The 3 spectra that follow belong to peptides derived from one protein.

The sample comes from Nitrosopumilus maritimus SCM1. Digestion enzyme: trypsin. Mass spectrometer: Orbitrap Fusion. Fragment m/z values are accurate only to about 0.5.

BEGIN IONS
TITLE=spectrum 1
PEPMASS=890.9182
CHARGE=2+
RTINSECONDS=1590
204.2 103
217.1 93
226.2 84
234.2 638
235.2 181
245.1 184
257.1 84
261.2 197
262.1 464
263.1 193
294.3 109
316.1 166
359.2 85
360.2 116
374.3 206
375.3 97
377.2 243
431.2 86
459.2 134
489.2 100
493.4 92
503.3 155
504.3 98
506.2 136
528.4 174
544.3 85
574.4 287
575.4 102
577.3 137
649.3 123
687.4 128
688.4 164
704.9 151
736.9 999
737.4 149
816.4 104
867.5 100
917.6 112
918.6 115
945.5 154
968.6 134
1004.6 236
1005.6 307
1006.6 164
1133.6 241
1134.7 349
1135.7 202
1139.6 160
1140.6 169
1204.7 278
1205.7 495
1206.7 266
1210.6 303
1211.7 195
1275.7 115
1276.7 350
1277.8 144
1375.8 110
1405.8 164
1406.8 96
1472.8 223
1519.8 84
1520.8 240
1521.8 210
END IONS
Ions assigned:
m/z 261.2: y2
m/z 374.3: y3
m/z 503.3: y4
m/z 574.4: y5
m/z 687.4: y6
m/z 816.4: y7
m/z 917.6: y8
m/z 459.2: y8^2
m/z 1004.6: y9
m/z 1133.6: y10
m/z 1204.7: y11
m/z 1275.7: y12
m/z 1519.8: y14
m/z 262.1: b2
m/z 377.2: b3
m/z 506.2: b4
m/z 577.3: b5
m/z 1520.8: b14
m/z 245.1: b2-NH3
m/z 359.2: b3-H2O
m/z 360.2: b3-NH3
m/z 489.2: b4-NH3
m/z 234.2: a2
m/z 575.4: y5 M+1
m/z 1521.8: b14 M+1
Suggested sequence: NFDEAAESTEIAELNK, 0.99

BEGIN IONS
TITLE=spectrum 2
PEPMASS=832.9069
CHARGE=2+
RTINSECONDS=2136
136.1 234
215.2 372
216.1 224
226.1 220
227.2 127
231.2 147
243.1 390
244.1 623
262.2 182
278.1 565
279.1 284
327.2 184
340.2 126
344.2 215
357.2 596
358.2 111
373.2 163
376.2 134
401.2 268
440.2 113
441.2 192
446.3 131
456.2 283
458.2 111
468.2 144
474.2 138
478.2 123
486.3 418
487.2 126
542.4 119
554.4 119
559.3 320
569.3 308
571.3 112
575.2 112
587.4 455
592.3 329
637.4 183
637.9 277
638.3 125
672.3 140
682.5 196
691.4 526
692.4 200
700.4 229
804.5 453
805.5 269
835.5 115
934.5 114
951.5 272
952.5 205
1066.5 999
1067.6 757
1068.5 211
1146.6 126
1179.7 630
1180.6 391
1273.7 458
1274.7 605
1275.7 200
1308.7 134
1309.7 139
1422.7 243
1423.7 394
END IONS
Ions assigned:
m/z 262.2: y2
m/z 478.2: y4
m/z 592.3: y5
m/z 691.4: y6
m/z 804.5: y7
m/z 951.5: y8
m/z 1066.5: y9
m/z 1179.7: y10
m/z 1308.7: y11
m/z 1422.7: y12
m/z 243.1: b2
m/z 357.2: b3
m/z 486.3: b4
m/z 1274.7: b11
m/z 373.2: y3-H2O
m/z 575.2: y5-NH3
m/z 934.5: y8-NH3
m/z 226.1: b2-NH3
m/z 340.2: b3-NH3
m/z 468.2: b4-H2O
m/z 215.2: a2
m/z 571.3: a5
m/z 358.2: b3 M+1
m/z 487.2: b4 M+1
m/z 692.4: y6 M+1
m/z 805.5: y7 M+1
m/z 952.5: y8 M+1
m/z 1067.6: y9 M+1
m/z 1180.6: y10 M+1
m/z 1275.7: b11 M+1
m/z 1309.7: y11 M+1
Suggested sequence: LENEIDFIVNSEDK, 0.99

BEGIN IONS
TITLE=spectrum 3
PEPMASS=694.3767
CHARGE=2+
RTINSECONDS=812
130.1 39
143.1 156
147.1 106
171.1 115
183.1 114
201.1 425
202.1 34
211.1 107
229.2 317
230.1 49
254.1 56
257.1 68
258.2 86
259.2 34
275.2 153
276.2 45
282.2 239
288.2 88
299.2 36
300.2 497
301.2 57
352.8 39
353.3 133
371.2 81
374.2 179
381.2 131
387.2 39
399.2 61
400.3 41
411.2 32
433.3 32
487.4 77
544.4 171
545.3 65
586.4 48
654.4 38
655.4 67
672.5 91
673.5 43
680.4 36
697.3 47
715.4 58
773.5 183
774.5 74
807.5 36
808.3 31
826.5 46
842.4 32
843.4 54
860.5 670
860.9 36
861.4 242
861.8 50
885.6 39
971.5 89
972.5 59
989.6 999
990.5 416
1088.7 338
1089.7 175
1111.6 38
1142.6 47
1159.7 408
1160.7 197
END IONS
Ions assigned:
m/z 147.1: y1
m/z 275.2: y2
m/z 374.2: y3
m/z 487.4: y4
m/z 544.4: y5
m/z 672.5: y6
m/z 773.5: y7
m/z 387.2: y7^2
m/z 860.5: y8
m/z 989.6: y9
m/z 1088.7: y10
m/z 1159.7: y11
m/z 229.2: b2
m/z 300.2: b3
m/z 399.2: b4
m/z 130.1: y1-NH3
m/z 257.1: y2-H2O
m/z 258.2: y2-NH3
m/z 655.4: y6-NH3
m/z 843.4: y8-NH3
m/z 971.5: y9-H2O
m/z 1142.6: y11-NH3
m/z 211.1: b2-H2O
m/z 282.2: b3-H2O
m/z 381.2: b4-H2O
m/z 826.5: b8-H2O
m/z 201.1: a2
m/z 371.2: a4
m/z 545.3: y5 M+1
m/z 673.5: y6 M+1
m/z 774.5: y7 M+1
m/z 990.5: y9 M+1
m/z 1089.7: y10 M+1
m/z 1160.7: y11 M+1
Suggested sequence: EVAVESTQGLVQK, 0.99

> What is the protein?
Helicase HerA central domain-containing protein (Nmar_1243, A9A1G0).

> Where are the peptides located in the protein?
NFDEAAESTEIAELNK (57-72), LENEIDFIVNSEDK (250-263), EVAVESTQGLVQK (493-505).

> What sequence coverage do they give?
That is 43 of 510 residues, so 8%.